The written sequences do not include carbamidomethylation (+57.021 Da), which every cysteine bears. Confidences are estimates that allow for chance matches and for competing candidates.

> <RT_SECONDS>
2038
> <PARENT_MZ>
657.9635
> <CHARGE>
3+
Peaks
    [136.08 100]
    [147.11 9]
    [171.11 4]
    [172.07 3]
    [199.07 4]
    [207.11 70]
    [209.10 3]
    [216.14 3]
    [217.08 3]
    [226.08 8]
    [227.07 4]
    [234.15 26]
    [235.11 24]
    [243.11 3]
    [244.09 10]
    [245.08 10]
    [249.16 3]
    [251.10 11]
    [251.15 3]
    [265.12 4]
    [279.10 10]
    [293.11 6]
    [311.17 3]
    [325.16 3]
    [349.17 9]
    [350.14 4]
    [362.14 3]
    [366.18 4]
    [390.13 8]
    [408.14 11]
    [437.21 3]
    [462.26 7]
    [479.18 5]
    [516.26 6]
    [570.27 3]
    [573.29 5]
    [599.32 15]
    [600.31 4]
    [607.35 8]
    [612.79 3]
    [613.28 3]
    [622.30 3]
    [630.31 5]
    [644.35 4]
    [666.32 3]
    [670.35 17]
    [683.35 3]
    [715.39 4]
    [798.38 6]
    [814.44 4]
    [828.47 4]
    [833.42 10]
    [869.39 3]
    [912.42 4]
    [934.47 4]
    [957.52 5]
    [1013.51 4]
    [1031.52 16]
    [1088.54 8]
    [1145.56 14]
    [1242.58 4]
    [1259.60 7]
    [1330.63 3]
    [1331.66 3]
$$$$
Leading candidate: AYEDYANGGPTYAHLDSK
How sure: very high, 99%
Mods: none; Formula: C87H122N22O31; Error: +2.0 ppm; Bond coverage: 15 of 17; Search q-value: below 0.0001; Precursor neutral mass: 1970.869 Da; Residues the ladder does not order: A1-Y2, E3-D4
Labelled peaks: 147.11 y1+, 234.15 y2+, 349.17 y3+, 462.26 y4+, 599.32 y5+, 670.35 y6+, 833.42 y7+, 934.47 y8+, 1031.52 y9+, 516.26 y9++, 1088.54 y10+, 1145.56 y11+, 573.29 y11++, 1259.60 y12+, 630.31 y12++, 1330.63 y13+, 869.39 y16++, 235.11 b2+, 479.18 b4+, 216.14 y2-H2O+, 1013.51 y9-H2O+, 1242.58 y12-NH3+, 207.11 a2+, 172.07 internal NG, 209.10 internal AH, 217.08 internal ED-CO, 227.07 internal ED-H2O, 243.11 internal ANG, 245.08 internal ED, 251.10 internal DY-CO, 251.15 internal HL, 265.12 internal TY, 279.10 internal DY, 293.11 internal YE, 350.14 internal DYA, 366.18 internal HLD, 390.13 internal YED-H2O, 408.14 internal YED, 437.21 internal AHLD, 570.27 internal PTYAH, 683.35 internal PTYAHL, 136.08 Y immonium

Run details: Peptides were produced with trypsin as the protease. MS/MS fragmentation: HCD.